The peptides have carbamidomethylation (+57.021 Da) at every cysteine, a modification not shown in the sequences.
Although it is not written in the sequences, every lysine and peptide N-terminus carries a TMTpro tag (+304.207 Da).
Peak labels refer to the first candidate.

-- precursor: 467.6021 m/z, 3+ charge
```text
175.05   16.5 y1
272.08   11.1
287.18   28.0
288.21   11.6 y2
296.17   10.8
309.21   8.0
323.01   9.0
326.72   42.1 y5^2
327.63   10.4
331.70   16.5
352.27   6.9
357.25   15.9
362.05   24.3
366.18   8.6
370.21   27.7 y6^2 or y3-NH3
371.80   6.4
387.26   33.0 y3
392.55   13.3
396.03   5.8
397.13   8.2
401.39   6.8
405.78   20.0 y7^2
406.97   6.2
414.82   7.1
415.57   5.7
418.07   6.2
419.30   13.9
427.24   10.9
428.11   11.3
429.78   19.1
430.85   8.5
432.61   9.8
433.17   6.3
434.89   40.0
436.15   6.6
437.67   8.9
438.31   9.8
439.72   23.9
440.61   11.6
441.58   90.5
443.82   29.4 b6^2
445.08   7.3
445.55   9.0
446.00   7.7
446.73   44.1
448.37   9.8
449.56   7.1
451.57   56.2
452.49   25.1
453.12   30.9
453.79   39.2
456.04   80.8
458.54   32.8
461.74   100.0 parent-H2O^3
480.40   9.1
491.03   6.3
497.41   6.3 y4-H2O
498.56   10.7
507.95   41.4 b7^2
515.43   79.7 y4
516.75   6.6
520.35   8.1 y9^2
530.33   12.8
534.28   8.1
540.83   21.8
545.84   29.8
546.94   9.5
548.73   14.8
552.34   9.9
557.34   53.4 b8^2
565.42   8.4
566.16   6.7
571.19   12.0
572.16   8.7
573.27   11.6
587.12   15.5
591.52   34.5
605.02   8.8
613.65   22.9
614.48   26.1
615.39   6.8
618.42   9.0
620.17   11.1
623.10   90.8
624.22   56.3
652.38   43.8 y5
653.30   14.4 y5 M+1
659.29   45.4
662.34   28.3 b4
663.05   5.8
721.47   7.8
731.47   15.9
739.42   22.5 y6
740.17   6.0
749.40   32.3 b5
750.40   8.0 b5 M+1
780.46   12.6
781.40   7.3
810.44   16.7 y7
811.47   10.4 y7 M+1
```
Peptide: GTQASHQVLR
Confidence: 99%
Runners-up: n/a
PTMs: only the fixed ones
Molecular formula: C53[13C]7H102N18[15N]2O18
Explained intensity: 31%
Backbone bonds with an ion: 8 of 9
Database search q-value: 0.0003
Protein match: Transformation/transcription domain-associated protein (Trrap, Q80YV3)
Protein positions: 2332-2341
Observed mass: 1399.784 Da
Order not fixed by the main ion series: T2-Q3

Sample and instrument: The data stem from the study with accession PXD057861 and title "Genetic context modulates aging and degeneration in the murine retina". The origin of the sample is Mus musculus. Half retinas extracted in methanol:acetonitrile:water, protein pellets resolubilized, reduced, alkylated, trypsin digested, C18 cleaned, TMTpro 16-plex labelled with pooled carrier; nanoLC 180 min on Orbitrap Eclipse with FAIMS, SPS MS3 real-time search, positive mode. Sample details: material: retina; mixed conditions: nine mouse strains at 4, 12 and 18 months, both sexes, plus pooled carrier channel. Proteins were subjected to digestion with trypsin. Fragmentation by CID; spectra measured on Orbitrap Eclipse. Fragment m/z values are accurate only to about 0.5.